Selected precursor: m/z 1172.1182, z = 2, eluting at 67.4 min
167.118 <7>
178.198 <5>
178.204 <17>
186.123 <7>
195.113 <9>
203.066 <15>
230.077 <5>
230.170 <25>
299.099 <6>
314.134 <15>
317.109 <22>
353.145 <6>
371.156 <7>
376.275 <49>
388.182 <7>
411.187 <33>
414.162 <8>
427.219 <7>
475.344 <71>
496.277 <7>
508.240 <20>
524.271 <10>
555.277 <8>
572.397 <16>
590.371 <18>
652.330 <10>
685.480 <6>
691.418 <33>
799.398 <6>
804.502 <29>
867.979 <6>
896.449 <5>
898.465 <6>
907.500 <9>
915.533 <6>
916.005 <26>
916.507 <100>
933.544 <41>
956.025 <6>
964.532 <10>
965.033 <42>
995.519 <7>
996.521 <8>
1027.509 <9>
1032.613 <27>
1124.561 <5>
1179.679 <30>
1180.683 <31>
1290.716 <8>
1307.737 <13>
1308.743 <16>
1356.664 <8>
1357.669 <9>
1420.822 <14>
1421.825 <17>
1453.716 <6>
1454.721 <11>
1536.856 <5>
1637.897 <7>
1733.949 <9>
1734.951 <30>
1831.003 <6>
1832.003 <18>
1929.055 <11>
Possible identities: {"SDNVPPPTDLQFVELTDVK(tmt)": "99%"}
Mods: a TMT 6/10/11-plex tag on K19
Monoisotopic mass: 2342.2208 Da
Intensity explained: 63%
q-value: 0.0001
Protein: Fibronectin (Fn1, P11276)
Residues: 903-921
Species: Mus musculus
Assigned peaks:
167.118 <7> (PP-CO internal)
178.198 <5> (none)
178.204 <17> (none)
186.123 <7> (none)
195.113 <9> (PP internal)
203.066 <15> (b2)
230.077 <5> (DN internal)
230.170 <25> (whole tag)
299.099 <6> (b3-H2O)
314.134 <15> (PTD internal)
317.109 <22> (b3)
353.145 <6> (none)
371.156 <7> (none)
376.275 <49> (y1)
388.182 <7> (none)
411.187 <33> (PPTD internal)
414.162 <8> (none)
427.219 <7> (PTDL internal)
475.344 <71> (y2)
496.277 <7> (none)
508.240 <20> (PPPTD internal)
524.271 <10> (PPTDL internal)
555.277 <8> (PTDLQ internal)
572.397 <16> (none)
590.371 <18> (y3)
652.330 <10> (PPTDLQ internal)
685.480 <6> (none)
691.418 <33> (y4)
799.398 <6> (none)
804.502 <29> (y5)
867.979 <6> (none)
896.449 <5> (none)
898.465 <6> (none)
907.500 <9> (y14-NH3 2+)
915.533 <6> (y6-H2O)
916.005 <26> (y14 2+)
916.507 <100> (none)
933.544 <41> (y6)
956.025 <6> (y15-NH3 2+)
964.532 <10> (y15 2+)
965.033 <42> (none)
995.519 <7> (none)
996.521 <8> (none)
1027.509 <9> (none)
1032.613 <27> (y7)
1124.561 <5> (none)
1179.679 <30> (y8)
1180.683 <31> (y8 isotope)
1290.716 <8> (y9-NH3)
1307.737 <13> (y9)
1308.743 <16> (y9 isotope)
1356.664 <8> (none)
1357.669 <9> (none)
1420.822 <14> (y10)
1421.825 <17> (y10 isotope)
1453.716 <6> (none)
1454.721 <11> (none)
1536.856 <5> (none)
1637.897 <7> (none)
1733.949 <9> (y13)
1734.951 <30> (none)
1831.003 <6> (y14)
1832.003 <18> (none)
1929.055 <11> (none)

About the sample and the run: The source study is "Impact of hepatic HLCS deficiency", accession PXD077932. The biological material was derived from Mus musculus. Sample details: run type: fraction series; material: liver; genotype: Hlcs floxed; time: 24 h fasted; tmt mix: eGFP-injected control and iCre-injected Hlcs liver knockout; fraction: 19. The sample was digested using trypsin. Setup: Orbitrap Fusion Lumos, HCD.